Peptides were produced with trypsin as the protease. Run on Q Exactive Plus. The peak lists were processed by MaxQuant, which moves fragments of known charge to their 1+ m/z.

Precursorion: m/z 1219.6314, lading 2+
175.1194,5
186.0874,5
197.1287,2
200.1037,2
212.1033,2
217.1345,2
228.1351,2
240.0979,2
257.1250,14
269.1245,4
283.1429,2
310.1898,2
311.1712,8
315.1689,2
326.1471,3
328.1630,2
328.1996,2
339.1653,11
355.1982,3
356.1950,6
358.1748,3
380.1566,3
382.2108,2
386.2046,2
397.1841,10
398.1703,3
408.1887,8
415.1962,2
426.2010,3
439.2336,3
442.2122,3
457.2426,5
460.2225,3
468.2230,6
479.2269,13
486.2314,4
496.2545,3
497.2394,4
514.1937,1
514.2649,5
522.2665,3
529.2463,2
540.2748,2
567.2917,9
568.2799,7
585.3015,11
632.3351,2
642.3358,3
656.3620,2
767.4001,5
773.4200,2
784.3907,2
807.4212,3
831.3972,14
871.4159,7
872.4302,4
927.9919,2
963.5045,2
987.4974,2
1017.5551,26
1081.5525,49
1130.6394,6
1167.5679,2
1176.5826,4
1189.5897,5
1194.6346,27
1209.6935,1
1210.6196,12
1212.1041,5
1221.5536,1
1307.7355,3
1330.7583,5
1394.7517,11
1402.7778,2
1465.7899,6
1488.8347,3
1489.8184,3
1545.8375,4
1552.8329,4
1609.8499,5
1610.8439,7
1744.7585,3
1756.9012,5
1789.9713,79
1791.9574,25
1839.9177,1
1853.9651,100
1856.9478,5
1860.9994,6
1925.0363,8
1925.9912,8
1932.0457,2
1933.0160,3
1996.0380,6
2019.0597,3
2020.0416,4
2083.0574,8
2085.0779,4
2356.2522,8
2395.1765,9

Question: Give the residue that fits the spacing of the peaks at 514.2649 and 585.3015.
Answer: Gap of 71.0366 observed, consistent with residue mass 71.0371 for alanine (A).

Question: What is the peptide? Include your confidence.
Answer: QGAVSAAPFGSASILPISWM[Oxidation]YIR [confident, 99%]

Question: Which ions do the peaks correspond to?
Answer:
mz,ion
175.1194,y1
784.3907,y5
871.4159,y6
1081.5525,y8
1194.6346,y9
1307.7355,y10
1394.7517,y11
1465.7899,y12
1552.8329,y13
1609.8499,y14
1756.9012,y15
1853.9651,y16
1996.0380,y18
2083.0574,y19
186.0874,b2
257.1250,b3
356.1950,b4
514.2649,b6
585.3015,b7
807.4212,y6-64
1017.5551,y8-64
1130.6394,y9-64
1330.7583,y11-64
1545.8375,y14-64
1789.9713,y16-64
1860.9994,y17-64
1932.0457,y18-64
240.0979,b3-17
339.1653,b4-17
426.2010,b5-17
496.2545,b6-18
497.2394,b6-17
567.2917,b7-18
568.2799,b7-17
328.1996,a4
1210.6196,prec-18^2
228.1351,internal-GAV
315.1689,internal-GAVS
460.2225,internal-PFGSA
1610.8439,y14+i

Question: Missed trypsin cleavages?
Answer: No.

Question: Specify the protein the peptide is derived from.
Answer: Glycine dehydrogenase (decarboxylating) (gcvP, A0A2T4XXP2), residues 749 to 771.

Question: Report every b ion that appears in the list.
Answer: b2, b3, b4, b6 and b7.